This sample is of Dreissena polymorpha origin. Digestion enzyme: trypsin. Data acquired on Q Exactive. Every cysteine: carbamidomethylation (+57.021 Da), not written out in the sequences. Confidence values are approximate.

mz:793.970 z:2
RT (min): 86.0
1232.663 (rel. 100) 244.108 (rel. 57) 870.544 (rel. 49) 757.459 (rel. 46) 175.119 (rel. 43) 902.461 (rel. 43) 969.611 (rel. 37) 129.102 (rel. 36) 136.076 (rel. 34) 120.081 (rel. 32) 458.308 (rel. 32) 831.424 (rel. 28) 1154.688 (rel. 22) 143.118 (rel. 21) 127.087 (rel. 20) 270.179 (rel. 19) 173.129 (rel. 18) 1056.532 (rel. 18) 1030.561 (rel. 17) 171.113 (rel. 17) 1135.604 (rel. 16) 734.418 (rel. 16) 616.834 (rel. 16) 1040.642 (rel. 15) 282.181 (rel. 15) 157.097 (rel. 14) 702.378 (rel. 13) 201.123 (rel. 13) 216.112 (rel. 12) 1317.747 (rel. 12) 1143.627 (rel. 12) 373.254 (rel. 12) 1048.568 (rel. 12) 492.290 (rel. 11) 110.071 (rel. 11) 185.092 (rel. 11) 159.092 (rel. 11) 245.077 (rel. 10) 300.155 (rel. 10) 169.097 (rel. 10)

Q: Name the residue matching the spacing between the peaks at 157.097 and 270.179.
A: The gap comes to 113.082. The residue that fits is leucine or isoleucine (L/I), residue mass 113.084.

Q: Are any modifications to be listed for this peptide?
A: No modifications to list.

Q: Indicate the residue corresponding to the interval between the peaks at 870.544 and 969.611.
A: The match is valine (V): gap 99.067, residue mass 99.068.

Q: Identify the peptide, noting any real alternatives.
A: GVIYNAVLGLVDVVR
Estimated confidence: high, 99%

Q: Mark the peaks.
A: [(870.544, "y8"), (757.459, "y7"), (175.119, "y1"), (969.611, "y9"), (129.102, "a2"), (136.076, "imm. Y"), (1154.688, "y11"), (270.179, "b3"), (1040.642, "y10"), (157.097, "b2"), (1317.747, "y12"), (373.254, "y3")]

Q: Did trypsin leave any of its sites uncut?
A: None present.